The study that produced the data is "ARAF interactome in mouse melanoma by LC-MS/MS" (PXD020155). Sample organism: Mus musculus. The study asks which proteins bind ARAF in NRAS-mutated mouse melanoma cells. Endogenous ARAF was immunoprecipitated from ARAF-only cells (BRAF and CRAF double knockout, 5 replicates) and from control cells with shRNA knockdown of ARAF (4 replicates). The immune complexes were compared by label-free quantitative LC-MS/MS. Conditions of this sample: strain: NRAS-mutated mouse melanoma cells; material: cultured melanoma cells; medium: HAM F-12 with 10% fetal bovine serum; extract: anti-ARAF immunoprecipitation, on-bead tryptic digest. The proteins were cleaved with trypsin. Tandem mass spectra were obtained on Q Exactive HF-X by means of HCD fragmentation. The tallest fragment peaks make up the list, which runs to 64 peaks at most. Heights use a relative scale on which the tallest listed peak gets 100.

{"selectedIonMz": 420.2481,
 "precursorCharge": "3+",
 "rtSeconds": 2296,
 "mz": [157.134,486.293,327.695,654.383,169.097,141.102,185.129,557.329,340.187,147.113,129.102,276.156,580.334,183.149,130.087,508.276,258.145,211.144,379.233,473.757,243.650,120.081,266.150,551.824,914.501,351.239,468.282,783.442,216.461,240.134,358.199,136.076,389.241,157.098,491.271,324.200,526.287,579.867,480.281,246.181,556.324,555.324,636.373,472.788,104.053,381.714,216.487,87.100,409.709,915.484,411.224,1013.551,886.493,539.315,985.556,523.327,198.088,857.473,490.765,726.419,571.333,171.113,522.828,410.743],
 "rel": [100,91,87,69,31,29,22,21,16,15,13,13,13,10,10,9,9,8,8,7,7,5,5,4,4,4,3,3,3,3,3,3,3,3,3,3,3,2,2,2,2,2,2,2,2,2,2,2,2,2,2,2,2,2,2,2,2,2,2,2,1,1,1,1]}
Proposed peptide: VGSAALRVQMVK (0.90)
Formula: C54H99N17O15S
Monoisotopic mass: 1257.7227 Da
Precursor error: -0.2 ppm
Intensity explained: 10%
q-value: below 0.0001
Neutral mass: 1257.722 Da
Order not shown by the fragments: S3-A4, A5-M10
Peak assignments: 147.113 -> y(1), 246.181 -> y(2), 472.788 -> y(8) 2+, 551.824 -> y(10) 2+, 580.334 -> y(11) 2+, 157.098 -> b(2), 1013.551 -> b(10), 130.087 -> y(1)-NH3, 571.333 -> y(11)-H2O 2+, 129.102 -> a(2), 985.556 -> a(10), 104.053 -> M immonium